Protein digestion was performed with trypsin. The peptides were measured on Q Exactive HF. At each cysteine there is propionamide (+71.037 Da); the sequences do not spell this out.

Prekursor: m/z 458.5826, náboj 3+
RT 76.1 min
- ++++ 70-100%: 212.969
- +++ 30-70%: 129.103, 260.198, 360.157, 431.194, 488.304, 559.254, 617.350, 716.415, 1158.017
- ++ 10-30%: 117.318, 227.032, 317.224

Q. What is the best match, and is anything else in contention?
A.
  PDFAQVVELDLK - 99%

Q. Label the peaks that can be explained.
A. 129.103 (y1-H2O), 260.198 (y2), 360.157 (b3), 431.194 (b4), 488.304 (y4), 559.254 (b5), 617.350 (y5), 716.415 (y6)